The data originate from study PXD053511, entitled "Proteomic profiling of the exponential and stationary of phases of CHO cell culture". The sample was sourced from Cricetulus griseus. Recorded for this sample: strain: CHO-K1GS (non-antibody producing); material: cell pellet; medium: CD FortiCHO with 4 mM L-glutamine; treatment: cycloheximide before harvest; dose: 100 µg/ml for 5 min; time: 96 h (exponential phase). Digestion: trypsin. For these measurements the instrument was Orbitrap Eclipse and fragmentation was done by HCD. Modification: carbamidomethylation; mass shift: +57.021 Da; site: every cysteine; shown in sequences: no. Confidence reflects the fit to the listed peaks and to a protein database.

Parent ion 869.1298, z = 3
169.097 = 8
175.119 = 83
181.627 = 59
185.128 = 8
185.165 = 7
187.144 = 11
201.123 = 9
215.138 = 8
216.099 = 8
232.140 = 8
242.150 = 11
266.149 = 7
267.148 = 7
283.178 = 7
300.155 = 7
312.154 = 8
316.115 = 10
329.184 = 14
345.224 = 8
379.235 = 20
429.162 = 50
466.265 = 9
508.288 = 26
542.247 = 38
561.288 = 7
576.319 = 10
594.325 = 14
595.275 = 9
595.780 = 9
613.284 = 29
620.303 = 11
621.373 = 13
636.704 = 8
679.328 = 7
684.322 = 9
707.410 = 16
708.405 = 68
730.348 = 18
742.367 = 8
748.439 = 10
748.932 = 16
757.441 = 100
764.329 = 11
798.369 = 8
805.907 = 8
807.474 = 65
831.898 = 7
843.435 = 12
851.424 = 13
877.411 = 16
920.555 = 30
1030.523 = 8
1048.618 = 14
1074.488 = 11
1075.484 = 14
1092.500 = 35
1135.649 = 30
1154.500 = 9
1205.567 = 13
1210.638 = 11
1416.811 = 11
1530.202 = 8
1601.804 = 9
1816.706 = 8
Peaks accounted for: y14++ (757.441), y1+ (175.119), y6+ (708.405), y7+ (807.474), b10+ (1092.500), y10+ (1135.649), y8+ (920.555), int. PDAEIS (613.284), y4+ (508.288), int. PPAL (379.235), y14-NH3++ (748.932), b8+ (877.411), int. PPALSQ (594.325), b10-H2O+ M+1 (1075.484), int. ISQ (329.184), y9+ (1048.618), y5+ (621.373), y13+ (1416.811), b7+ (764.329), int. QL (242.150), b10-H2O+ (1074.488), int. DAE (316.115), y14-H2O++ (748.439), int. PPALS (466.265), int. IS (201.123), y3+ (345.224), int. PA (169.097), int. AL (185.128), int. SQ (216.099), y2+ (232.140), int. PPA (266.149), a2+ (267.148)
Proposed peptide: FFGPDAEISQPPALSQLVSLYLGR, secure, 99%
Elemental formula: C121H185N29O35
Calculated monoisotopic mass: 2604.3588 Da
Mass error: +3.4 ppm
Share of listed intensity explained: 63%
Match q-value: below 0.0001
Precursor neutral mass: 2604.368 Da
Order not fixed by the main ion series: F1-E7, S9-Q10, P12-L14